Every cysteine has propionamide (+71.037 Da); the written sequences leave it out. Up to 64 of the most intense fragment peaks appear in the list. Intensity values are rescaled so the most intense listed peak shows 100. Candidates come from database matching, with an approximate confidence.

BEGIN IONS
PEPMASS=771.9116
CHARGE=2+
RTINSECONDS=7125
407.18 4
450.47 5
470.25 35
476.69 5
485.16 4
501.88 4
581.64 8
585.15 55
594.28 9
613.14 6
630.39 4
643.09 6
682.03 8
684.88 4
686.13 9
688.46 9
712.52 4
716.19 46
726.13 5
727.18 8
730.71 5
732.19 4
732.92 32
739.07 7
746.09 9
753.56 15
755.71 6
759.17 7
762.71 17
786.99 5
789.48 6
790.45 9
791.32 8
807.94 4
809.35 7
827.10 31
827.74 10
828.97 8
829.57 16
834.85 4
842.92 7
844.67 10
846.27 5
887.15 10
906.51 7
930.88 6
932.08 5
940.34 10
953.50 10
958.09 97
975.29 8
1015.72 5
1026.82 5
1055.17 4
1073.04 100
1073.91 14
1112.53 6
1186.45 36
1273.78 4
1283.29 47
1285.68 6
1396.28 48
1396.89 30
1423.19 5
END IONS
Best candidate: ADAVIDEIMDPILK
Estimated confidence: almost certain
Other contenders: -
PTMs: none
Elemental formula: C68H115N15O23S
Calculated monoisotopic mass: 1541.8011 Da
Mass error: +4.9 ppm
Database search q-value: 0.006
Protein match: Dihydroxyacetone kinase subunit DhaK (CPZ25_014550, A0A4P9CD33)
Residues: 235-248
Organism: Eubacterium maltosivorans
Cleavage: one end was not made by the enzyme
Residues the ladder does not order: A1-A3, I5-E7, M9-D10, P11-I12
Annotation: y4 (470.25), y5 or b6 (585.15), y10++ (594.28), a7 (686.13), y6 (716.19), precursor-H2O++ (762.71), b8-H2O (809.35), b8 (827.10), y7 (829.57), b9-H2O or y8-H2O (940.34), b9 or y8 (958.09), y10 (1186.45), b12 (1283.29), y11 (1285.68), b13 (1396.28)

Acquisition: Sample source (organism): Eubacterium maltosivorans. Enzyme: trypsin. For these measurements the instrument was LTQ Orbitrap and fragmentation was done by CID. The fragment scans are low resolution (about ±0.5 m/z).